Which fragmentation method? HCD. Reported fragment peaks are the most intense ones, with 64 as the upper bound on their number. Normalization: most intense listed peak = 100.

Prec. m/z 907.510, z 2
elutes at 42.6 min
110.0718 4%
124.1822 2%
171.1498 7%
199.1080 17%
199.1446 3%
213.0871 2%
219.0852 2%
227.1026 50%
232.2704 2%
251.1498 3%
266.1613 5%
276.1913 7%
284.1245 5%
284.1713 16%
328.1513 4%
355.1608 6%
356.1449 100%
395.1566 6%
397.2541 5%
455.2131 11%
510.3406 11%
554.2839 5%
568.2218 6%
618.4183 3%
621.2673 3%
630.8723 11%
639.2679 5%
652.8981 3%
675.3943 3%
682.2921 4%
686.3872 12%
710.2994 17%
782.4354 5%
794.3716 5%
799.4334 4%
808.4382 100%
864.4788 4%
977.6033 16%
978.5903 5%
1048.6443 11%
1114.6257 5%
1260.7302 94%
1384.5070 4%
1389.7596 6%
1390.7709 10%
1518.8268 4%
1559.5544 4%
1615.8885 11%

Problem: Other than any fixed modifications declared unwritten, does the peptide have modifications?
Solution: Nope.

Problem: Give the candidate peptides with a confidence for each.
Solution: {"VVPEEPDAAPSLVLIHK": 0.99}

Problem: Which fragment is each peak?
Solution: 356.1449 is int(PEE), 808.4382 is y15^2, 1260.7302 is y12, 227.1026 is int(PE), 199.1080 is int(PE-CO), 977.6033 is y9, 284.1713 is y2, 686.3872 is y13-H2O^2, 630.8723 is y12^2, 1615.8885 is y15, 1048.6443 is y10, 455.2131 is int(VPEE), 510.3406 is y4, 171.1498 is a2, 355.1608 is int(PDAA), 1389.7596 is y13, 568.2218 is int(PEEPD), 397.2541 is y3, 266.1613 is y2-H2O, 554.2839 is b5, 284.1245 is int(PDA), 1518.8268 is y14, 799.4334 is y15-H2O^2, 110.0718 is imm H, 251.1498 is int(IH), 199.1446 is b2, 213.0871 is int(PD)

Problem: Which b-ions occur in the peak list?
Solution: b2 and b5.

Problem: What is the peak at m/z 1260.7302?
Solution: m/z 1260.7302 = y12; the last 12 residues (PDAAPSLVLIHK), charge 1+.

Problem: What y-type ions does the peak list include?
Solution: y2, y3, y4, y9, y10, y12, y13, y14 and y15.

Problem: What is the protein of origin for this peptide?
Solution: Zinc finger protein 408 (ZNF408, Q9H9D4), residues 687 to 703.